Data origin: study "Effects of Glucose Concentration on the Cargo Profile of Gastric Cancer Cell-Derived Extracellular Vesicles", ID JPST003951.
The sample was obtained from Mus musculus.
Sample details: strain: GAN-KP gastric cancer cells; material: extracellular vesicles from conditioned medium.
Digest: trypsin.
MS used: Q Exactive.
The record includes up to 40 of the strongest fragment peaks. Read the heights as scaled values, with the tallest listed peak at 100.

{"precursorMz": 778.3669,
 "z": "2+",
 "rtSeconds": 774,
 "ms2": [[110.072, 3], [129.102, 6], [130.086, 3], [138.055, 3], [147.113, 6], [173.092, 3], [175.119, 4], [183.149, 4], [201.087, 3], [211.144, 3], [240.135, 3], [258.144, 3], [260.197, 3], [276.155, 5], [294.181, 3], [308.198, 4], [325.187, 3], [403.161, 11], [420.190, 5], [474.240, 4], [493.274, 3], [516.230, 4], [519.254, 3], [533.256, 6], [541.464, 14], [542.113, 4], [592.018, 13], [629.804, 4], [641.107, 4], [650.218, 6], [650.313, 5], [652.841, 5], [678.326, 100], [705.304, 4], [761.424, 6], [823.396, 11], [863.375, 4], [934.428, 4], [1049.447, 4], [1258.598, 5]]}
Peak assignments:
ion	m/z
y1	147.113
y2	276.155
y4	533.256
y6	705.304
y8	863.375
y12	1258.598
y12++	629.804
y13++	678.326
b2	201.087
y1-H2O	129.102
y1-NH3	130.086
y2-H2O	258.144
y4-NH3	516.230
a2	173.092
internal PL-CO	183.149
internal PL	211.144
internal PPL	308.198
internal PLN	325.187
internal PPLNA	493.274
ID: AEPPLNASAGDQEEK
ID confidence: 99%
Close rivals: n/a
Formula: C64H102N18O27
Intensity explained: 59%
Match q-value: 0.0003
Protein match: Hypoxia up-regulated protein 1 (Hyou1, Q9JKR6)
Taxon: Mus musculus
Order not fixed by the main ion series: A1-E2, P4-A7, S8-A9, G10-D11, Q12-E13